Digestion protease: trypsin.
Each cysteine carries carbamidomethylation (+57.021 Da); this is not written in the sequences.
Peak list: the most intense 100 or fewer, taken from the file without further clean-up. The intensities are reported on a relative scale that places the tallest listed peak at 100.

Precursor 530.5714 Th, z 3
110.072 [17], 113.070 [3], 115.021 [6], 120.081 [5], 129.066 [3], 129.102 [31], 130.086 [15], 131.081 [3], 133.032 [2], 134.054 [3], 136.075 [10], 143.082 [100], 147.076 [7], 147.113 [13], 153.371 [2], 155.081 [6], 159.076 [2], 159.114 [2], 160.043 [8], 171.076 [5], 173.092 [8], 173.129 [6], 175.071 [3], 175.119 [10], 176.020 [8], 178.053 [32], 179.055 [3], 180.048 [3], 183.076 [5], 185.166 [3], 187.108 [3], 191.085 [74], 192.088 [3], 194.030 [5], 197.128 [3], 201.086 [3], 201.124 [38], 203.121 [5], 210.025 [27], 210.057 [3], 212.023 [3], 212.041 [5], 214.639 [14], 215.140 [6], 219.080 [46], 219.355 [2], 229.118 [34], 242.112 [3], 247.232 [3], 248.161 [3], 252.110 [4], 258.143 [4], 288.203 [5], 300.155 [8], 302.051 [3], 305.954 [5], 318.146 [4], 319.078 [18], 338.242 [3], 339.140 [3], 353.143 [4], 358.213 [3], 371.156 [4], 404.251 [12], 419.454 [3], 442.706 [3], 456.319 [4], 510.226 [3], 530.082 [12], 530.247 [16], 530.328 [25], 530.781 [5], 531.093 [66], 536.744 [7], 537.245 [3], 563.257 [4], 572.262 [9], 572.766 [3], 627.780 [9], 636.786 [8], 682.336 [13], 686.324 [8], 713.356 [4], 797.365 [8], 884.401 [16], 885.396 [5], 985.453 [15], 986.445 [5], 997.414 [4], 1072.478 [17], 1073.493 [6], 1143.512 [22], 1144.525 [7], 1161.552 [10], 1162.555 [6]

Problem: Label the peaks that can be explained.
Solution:
129.102  y1-18
130.086  y1-17
136.075  Y immonium
147.113  y1
191.085  a2
192.088  a2 M+1
219.080  b2
258.143  y2-18
300.155  internal VEA
318.146  b3
404.251  y3
442.706  y7^2
536.744  y9^2
537.245  y9^2 M+1
563.257  y10-18^2
572.262  y10^2
572.766  y10^2 M+1
627.780  y11-18^2
636.786  y11^2
682.336  y5
686.324  y12^2
797.365  y6
884.401  y7
985.453  y8
1072.478  y9
1143.512  y10
1144.525  y10 M+1

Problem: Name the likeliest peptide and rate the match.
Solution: SMVEASTSDYDKEK
Confidence: 99%

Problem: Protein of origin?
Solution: Chaperonin CPN60-like 1, mitochondrial (At2g33210, Q8L7B5), residues 382 to 395; number of other genes with the same peptide: 3.

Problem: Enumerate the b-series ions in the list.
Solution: b2 and b3.

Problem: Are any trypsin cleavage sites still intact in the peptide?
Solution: Missed cleavages: 1; C-terminal to K12.

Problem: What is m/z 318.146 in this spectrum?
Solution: At m/z 318.146: b3, corresponding to the first 3 residues (SMV), charge 1+.